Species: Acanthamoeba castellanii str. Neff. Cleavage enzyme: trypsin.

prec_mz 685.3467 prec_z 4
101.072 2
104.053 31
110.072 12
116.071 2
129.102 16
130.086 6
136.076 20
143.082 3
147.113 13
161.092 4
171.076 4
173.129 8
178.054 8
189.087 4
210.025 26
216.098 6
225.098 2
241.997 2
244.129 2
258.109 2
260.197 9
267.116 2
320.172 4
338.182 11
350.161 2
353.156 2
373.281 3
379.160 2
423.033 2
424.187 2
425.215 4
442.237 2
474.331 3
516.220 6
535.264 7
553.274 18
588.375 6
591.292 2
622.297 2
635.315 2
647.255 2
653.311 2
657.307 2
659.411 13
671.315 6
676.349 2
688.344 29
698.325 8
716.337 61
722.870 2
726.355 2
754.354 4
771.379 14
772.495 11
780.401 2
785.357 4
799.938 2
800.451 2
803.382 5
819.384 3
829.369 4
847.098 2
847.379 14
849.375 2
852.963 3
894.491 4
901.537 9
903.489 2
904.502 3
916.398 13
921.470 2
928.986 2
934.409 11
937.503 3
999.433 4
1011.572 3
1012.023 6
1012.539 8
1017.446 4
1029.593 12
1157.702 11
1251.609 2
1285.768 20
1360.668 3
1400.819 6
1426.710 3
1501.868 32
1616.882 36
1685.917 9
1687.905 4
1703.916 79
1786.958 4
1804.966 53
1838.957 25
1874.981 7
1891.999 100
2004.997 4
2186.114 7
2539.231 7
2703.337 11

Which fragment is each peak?
Imm-Q 101.072, Imm-M 104.053, Imm-H 110.072, y1-H2O 129.102, y1-NH3 130.086, Imm-Y 136.076, y1 147.113, int. ST-CO 161.092, int. ST-H2O 171.076, a2 173.129, int. ST 189.087, int. SQ 216.098, int. HS 225.098, int. DK 244.129, int. QE 258.109, y2 260.197, b3-H2O 320.172, b3 338.182, b6-NH3^2 350.161, int. HSQ 353.156, y3 373.281, int. SQY 379.160, b4 425.215, y4 474.331, int. HSQY 516.220, b5-H2O 535.264, b5 553.274, y5 588.375, y22^4 635.315, y6 659.411, a6 688.344, b6-H2O 698.325, b6 716.337, y7 772.495, y14-H2O^2 799.938, a7 819.384, b7-H2O 829.369, b7 847.379, y8 901.537, b8-H2O 916.398, b8 934.409, y17-H2O^2 937.503, y18^2 1012.023, b9-H2O 1017.446, y9 1029.593, y10 1157.702, y12 1400.819, y13 1501.868, y14 1616.882, y15-H2O 1685.917, y15 1703.916, y16-H2O 1786.958, y16 1804.966, y17-NH3 1874.981, y17 1891.999, y19 2186.114

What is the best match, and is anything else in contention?
SLHSQYMSTSDTDKKQELANTLIK
Match confidence: 0.99
Other contenders: none close